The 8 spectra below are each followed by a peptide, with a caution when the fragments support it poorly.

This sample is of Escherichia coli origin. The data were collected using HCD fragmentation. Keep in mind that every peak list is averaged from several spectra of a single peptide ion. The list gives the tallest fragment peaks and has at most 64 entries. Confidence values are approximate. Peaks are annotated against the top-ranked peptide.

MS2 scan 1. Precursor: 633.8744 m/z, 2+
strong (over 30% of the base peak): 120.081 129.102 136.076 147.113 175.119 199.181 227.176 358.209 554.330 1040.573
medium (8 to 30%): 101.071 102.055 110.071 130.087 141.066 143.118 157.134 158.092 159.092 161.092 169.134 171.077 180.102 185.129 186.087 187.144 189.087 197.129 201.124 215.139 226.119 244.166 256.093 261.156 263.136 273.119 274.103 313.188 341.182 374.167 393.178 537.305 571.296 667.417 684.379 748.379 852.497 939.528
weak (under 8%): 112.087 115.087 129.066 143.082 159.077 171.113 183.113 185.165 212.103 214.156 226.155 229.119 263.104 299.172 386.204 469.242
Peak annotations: y1 +K (147.11); y2 +P (244.17); y3 +N (358.21); y5 +PV (554.33); y6 +I (667.42); y8 +GQ (852.50); y9 +S (939.53); y10 +T (1040.57); b2 +II (227.18); y1-H2O (129.10); y1-NH3 (130.09); y2-H2O (226.16); y3-NH3 (341.18); y5-NH3 (537.31); a2 (199.18); SGQ internal (273.12); GQI internal (299.17); TSGQ internal (374.17); SGQI internal (386.20); Q immonium (101.07)
Possible identities:
1. IITSGQIPVNPK | almost certain, 99%
Mods: none | Calculated monoisotopic mass: 1265.7343 Da | Protein's organism: Escherichia coli | Order taken from the database: G5-Q6, P8-V9

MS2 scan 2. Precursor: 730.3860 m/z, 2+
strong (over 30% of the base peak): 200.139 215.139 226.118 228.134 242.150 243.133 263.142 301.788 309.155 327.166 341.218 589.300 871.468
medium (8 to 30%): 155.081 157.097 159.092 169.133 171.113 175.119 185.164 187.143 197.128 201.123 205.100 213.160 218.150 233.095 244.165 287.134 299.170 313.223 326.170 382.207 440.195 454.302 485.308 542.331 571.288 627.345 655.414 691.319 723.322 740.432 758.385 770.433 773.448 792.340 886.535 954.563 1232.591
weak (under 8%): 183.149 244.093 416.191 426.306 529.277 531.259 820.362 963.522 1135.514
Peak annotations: y2 +ML (263.14); y6 (589.30); b2 +IG (171.11); b3 +A (242.15); b4 +V (341.22); b5 +I (454.30); b8 +SQA (740.43); b9 +M (871.47); y6-H2O (571.29); a4 (313.22); a5 (426.31); PGA internal (226.12); GAV internal (228.13); SQA internal (287.13); PGAT internal (327.17)
Possible identities:
1. IGAVISQAMPGATML | almost certain, 99%
Mods: none | Calculated monoisotopic mass: 1458.7575 Da | Order taken from the database: I1-G2, S6-A8, P10-T13, M14-L15

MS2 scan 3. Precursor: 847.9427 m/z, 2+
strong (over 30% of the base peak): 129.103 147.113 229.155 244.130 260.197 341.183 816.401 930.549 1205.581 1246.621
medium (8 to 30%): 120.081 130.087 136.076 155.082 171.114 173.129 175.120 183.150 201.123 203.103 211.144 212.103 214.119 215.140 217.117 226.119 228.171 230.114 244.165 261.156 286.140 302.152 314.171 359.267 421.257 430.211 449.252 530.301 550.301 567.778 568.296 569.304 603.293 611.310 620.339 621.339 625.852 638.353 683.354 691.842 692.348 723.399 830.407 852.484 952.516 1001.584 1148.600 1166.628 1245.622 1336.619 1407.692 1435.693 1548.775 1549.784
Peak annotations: y1 +K (147.11); y2 +I (260.20); y3 +V (359.27); y11²⁺ (625.85); b2 +IT (215.14); b10²⁺ (567.78); b11 +A (1205.58); b11²⁺ (603.29); b12 +M (1336.62); b13 +V (1435.69); b14 +I (1548.78); y1-H2O (129.10); y1-NH3 (130.09); a13 (1407.69); AMV internal (302.15); F immonium (120.08); b14+i (1549.78)
Possible identities:
1. ITDDRVTEFGAMVIK | almost certain, 99%
Mods: none | Calculated monoisotopic mass: 1693.8709 Da | Protein's organism: Escherichia coli | Order taken from the database: I1-T2, R5-G10

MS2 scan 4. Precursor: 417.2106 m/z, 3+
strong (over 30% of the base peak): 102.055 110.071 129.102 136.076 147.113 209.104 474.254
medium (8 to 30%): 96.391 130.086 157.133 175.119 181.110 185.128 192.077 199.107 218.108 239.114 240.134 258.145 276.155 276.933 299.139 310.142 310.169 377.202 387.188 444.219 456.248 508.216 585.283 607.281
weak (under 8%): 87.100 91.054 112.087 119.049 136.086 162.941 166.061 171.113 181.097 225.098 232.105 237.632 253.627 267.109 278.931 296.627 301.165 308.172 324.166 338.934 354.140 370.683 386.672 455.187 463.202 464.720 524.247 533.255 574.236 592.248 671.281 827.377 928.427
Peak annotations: y1 +K (147.11); y2 +E (276.16); y3 +T (377.20); y4 +P (474.25); y4²⁺ (237.63); y6²⁺ +HE (370.68); y8 +TS (928.43); y8²⁺ (464.72); y9²⁺ +H (533.26); b2 +IA (185.13); b6²⁺ (324.17); y1-H2O (129.10); y1-NH3 (130.09); y2-H2O (258.15); y4-H2O (456.25); y5-H2O (585.28); y9-H2O²⁺ (524.25); a2 (157.13); SHE internal (354.14); TSHE internal (455.19); HTSH internal (463.20); E immonium (102.06); H immonium (110.07)
Possible identities:
1. IAHTSHEPTEK | almost certain, 99%
Mods: none | Calculated monoisotopic mass: 1248.6099 Da | Order taken from the database: I1-A2, T4-S5

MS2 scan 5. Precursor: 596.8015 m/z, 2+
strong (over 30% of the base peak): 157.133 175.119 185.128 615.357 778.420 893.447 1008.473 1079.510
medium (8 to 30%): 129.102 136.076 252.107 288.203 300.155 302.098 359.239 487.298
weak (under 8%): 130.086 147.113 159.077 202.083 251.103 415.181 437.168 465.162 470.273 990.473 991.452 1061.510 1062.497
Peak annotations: y1 +R (175.12); y2 +L (288.20); y3 +A (359.24); y4 +Q (487.30); y5 +Q (615.36); y6 +Y (778.42); y7 +D (893.45); y8 +D (1008.47); y9 +A (1079.51); b2 +IA (185.13); b3 +D (300.16); b4 +D (415.18); y4-NH3 (470.27); y8-NH3 (991.45); a2 (157.13); ADD internal (302.10); ADDY internal (465.16); Y immonium (136.08)
Possible identities:
1. IADDYQQALR | almost certain, 99%
Mods: none | Calculated monoisotopic mass: 1191.5884 Da | Protein's organism: Escherichia coli | Order taken from the database: none

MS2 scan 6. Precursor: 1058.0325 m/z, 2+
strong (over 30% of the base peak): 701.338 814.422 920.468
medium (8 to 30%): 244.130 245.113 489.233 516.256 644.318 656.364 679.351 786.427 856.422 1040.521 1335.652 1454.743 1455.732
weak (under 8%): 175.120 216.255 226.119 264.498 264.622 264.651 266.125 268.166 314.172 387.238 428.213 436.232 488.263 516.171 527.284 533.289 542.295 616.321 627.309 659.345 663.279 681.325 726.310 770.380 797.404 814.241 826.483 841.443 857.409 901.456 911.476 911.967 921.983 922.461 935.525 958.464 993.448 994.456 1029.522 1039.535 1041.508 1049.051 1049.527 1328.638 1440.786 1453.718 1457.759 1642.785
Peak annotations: y1 +R (175.12); y16²⁺ (901.46); b3 +IAE (314.17); b7 (770.38); y12-NH3 (1328.64); y13-H2O (1455.73); y14-NH3 (1642.79); y15-NH3²⁺ (857.41); p-H2O²⁺ (1049.05); p-NH3²⁺ (1049.53)
Possible identities:
1. IAEAAWQVNESTENIGARR | about even, 60%

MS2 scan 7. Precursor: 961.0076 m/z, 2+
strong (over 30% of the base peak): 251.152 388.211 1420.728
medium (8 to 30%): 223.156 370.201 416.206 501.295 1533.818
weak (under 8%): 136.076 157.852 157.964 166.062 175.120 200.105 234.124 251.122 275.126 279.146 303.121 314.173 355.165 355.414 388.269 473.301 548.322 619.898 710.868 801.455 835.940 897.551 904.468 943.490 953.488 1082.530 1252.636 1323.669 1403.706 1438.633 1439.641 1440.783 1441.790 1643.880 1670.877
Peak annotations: y1 +R (175.12); y4 +PYI (548.32); y7 +NYQ (953.49); y8 +E (1082.53); y10 +GL (1252.64); y11 +A (1323.67); y12 +P (1420.73); y12²⁺ (710.87); y13 +I (1533.82); y14 +H (1670.88); y14²⁺ (835.94); y15²⁺ +H (904.47); b2 +IH (251.15); b3 +H (388.21); b4 +I (501.30); y12-NH3 (1403.71); b3-H2O (370.20); a2 (223.16); a4 (473.30); HH internal (275.13); Y immonium (136.08)
Possible identities:
1. IHHIPAGLENYQPYIR | almost certain, 99%
Mods: none | Calculated monoisotopic mass: 1920.0006 Da | Order taken from the database: G7-L8, N10-Q12, P13-I15

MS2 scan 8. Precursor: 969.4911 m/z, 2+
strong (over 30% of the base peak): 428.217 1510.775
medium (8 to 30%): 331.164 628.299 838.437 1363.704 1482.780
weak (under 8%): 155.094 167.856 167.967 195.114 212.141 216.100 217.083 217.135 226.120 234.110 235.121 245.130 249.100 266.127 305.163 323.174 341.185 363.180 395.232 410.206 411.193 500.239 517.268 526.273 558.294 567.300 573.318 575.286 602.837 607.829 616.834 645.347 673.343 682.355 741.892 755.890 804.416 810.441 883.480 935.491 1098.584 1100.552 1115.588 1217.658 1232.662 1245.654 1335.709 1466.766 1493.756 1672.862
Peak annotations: y6 (838.44); y12 (1510.78); y12²⁺ (755.89); b3 +KDP (341.19); b4 +S (428.22); b10 (1100.55); y12-NH3 (1493.76); b2-H2O (226.12); b3-H2O (323.17); b4-H2O (410.21); b4-NH3 (411.19); ES internal (217.08)
Possible identities:
1. KDPSLTEESLVTFC(cam)RR | highly likely, 90%
Mods: carbamidomethylation on C14 | Calculated monoisotopic mass: 1936.9677 Da | Protein's organism: Escherichia coli | Order taken from the database: K1-P3, L5-L10, V11-R16